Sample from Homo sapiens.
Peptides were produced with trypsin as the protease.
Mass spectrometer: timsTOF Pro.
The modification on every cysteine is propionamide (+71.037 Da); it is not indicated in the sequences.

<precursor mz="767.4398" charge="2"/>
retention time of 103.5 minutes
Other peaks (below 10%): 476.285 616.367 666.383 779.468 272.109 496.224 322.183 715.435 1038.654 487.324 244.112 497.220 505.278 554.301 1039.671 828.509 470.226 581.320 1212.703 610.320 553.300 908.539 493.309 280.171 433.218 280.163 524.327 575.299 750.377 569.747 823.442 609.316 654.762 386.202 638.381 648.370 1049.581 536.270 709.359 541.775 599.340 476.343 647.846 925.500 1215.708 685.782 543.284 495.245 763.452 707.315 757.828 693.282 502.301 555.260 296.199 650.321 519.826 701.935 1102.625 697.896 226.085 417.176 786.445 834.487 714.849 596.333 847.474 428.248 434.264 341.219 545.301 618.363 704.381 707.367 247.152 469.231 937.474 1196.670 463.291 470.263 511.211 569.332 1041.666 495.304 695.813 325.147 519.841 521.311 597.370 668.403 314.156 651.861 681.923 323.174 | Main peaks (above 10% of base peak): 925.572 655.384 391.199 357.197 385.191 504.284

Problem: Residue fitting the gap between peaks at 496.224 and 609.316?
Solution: The spacing of 113.092 matches leucine or isoleucine (L/I), whose residue mass is 113.084.

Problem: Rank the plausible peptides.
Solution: (pyro)-QLPCIPLVENLLK
Conf.: 99%

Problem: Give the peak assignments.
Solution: 925.572 [y8]; 655.384 [y11++]; 385.191 [int. LPC]; 616.367 [y5]; 666.383 [int. PLVENL]; 272.109 [int. PC]; 496.224 [b4]; 715.435 [y6]; 1038.654 [y9]; 487.324 [y4]; 244.112 [int. PC-CO]; 828.509 [y7]; 1212.703 [y10]; 553.300 [int. PLVEN]; 908.539 [y8-NH3]; 609.316 [b5]; 599.340 [y5-NH3]; 519.826 [y9++]; 341.219 [int. NLL]; 463.291 [y8++]; 470.263 [int. ENLL]